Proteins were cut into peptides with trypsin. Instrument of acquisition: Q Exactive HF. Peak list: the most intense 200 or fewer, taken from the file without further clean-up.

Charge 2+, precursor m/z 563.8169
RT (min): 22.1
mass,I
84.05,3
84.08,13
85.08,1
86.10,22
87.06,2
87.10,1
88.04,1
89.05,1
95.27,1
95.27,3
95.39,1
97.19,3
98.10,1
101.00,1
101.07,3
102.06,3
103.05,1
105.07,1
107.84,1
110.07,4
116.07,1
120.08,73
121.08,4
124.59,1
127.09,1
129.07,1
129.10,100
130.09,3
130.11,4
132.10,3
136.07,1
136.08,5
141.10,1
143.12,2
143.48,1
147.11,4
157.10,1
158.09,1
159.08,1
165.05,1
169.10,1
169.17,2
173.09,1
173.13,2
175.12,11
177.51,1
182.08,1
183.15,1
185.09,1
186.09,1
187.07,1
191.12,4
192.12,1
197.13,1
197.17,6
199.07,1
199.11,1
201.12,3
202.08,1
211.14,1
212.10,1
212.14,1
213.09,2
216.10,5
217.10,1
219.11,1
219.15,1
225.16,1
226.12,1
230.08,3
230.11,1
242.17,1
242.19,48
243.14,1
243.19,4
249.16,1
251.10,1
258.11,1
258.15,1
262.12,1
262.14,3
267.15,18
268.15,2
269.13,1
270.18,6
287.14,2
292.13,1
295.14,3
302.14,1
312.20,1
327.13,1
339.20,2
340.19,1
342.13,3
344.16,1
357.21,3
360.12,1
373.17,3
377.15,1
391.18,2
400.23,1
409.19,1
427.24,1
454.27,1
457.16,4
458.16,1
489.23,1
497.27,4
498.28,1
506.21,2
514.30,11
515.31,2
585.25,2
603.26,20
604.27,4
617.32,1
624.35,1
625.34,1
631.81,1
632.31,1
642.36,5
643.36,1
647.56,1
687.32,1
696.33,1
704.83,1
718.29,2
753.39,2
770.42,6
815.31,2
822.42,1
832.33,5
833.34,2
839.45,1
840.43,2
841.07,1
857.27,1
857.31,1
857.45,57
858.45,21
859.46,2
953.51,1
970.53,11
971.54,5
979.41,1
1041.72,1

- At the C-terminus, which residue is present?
  R (arginine).

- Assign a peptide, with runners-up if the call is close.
  [+57.0215]-VISQQPLER - 85%; another sequence or form - 15%

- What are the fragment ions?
    129.10 a1
  857.45 y7
  242.19 a2
  86.10 immonium L/I
  858.45 y7 13C
  514.30 y4
  175.12 y1
  970.53 y8
  270.18 b2
  770.42 y6
  971.54 y8 13C
  216.10 int(SQ)
  642.36 y5
  243.19 a2 13C
  130.11 a1 13C
  497.27 y4-NH3
  84.05 immonium E-H2O
  101.07 immonium Q
  102.06 immonium E
  357.21 b3
  201.12 int(IS)
  287.14 y2-NH3
  859.46 y7 13C2
  515.31 y4 13C
  173.13 int(IS-CO)
  753.39 y6-NH3
  339.20 b3-H2O
  158.09 y1-NH3
  344.16 int(SQQ)
  839.45 y7-H2O
  211.14 int(PL)
  340.19 int(PLE)
  183.15 int(PL-CO)
  643.36 y5 13C
  226.12 int(QP)
  87.10 immonium L/I 13C
  624.35 y5-H2O
  157.10 b1
  217.10 int(SQ) 13C
  498.28 y4-NH3 13C
  953.51 y8-NH3
  243.14 int(LE)

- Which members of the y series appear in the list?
  y1, y4, y5, y6, y7 and y8.

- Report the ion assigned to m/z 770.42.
  m/z 770.42 is assigned as y6, that is, the last 6 residues (QQPLER), charge 1+.

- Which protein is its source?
  Myosin heavy chain isoform L (Mhc, A0A1B1NJ80, Locusta migratoria), residues 275 to 283; it is shared, with other genes numbering 1.

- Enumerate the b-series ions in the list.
  b1, b2 and b3.